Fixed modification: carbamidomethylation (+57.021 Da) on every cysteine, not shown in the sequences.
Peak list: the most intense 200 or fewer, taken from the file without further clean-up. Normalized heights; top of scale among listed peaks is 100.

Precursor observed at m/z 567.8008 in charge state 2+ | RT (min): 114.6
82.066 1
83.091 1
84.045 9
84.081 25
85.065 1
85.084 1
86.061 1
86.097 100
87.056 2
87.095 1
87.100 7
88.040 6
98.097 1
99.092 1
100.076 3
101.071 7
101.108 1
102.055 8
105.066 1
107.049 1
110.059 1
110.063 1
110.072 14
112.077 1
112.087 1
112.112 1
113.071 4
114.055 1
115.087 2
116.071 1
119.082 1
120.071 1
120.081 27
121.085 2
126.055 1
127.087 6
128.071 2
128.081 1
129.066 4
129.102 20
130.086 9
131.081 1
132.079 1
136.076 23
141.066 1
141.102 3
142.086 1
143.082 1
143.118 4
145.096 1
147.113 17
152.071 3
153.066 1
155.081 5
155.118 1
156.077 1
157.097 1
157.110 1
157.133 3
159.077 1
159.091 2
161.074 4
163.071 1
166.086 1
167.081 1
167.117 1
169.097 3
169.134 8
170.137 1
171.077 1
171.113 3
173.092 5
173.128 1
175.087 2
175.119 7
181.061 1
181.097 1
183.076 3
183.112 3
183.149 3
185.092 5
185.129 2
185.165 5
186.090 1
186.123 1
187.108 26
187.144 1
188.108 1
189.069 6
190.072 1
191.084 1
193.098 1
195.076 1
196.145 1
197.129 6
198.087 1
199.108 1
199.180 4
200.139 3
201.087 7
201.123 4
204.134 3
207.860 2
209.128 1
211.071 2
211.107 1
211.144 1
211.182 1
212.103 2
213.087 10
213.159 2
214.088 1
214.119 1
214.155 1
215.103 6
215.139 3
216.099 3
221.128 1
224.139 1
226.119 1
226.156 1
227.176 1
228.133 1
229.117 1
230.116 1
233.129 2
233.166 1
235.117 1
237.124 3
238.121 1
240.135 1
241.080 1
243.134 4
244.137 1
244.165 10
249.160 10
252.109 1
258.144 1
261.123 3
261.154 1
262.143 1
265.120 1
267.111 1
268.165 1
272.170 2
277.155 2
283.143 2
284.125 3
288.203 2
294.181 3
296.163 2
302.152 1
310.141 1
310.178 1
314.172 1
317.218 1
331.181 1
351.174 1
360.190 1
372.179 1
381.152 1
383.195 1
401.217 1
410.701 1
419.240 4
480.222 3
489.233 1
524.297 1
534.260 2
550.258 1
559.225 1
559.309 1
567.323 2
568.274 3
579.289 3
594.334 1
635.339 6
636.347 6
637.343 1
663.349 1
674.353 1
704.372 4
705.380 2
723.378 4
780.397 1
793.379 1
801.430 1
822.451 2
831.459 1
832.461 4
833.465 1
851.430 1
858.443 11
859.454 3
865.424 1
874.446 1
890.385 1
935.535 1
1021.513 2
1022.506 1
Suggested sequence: IYGPGLDFPR
Confidence in the match: very strong, 99%
Modifications: none; Elemental formula: C54H79N13O14; Calculated mass: 1133.5869 Da; Mass error: +0.1 ppm; Matched intensity: 33%; Precursor neutral mass: 1133.587 Da; Order taken from the database: G5-L6
Fragment assignments: 175.119 [y1]; 272.170 [y2]; 419.240 [y3]; 534.260 [y4]; 704.372 [y6]; 801.430 [y7]; 401.217 [y7++]; 858.443 [y8]; 1021.513 [y9]; 277.155 [b2]; 157.110 [y1-H2O]; 249.160 [a2]; 212.103 [internal GPG]; 268.165 [internal PGL]; 383.195 [internal PGLD]; 86.097 [imm(L/I)]; 88.040 [imm(D)]; 112.087 [imm(R-NH3)]; 120.081 [imm(F)]; 136.076 [imm(Y)]; 87.100 [imm(L/I) M+1]; 121.085 [imm(F) M+1]; 705.380 [y6 M+1]; 859.454 [y8 M+1]

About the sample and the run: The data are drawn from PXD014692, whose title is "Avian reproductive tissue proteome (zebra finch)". organism=Taeniopygia guttata. Sample details: run type: fraction series; extract: RIPA buffer protein extract, SDS-PAGE in-gel tryptic digest. Proteins were subjected to digestion with trypsin. The measurements used Q Exactive as the mass spectrometer and HCD for fragmentation.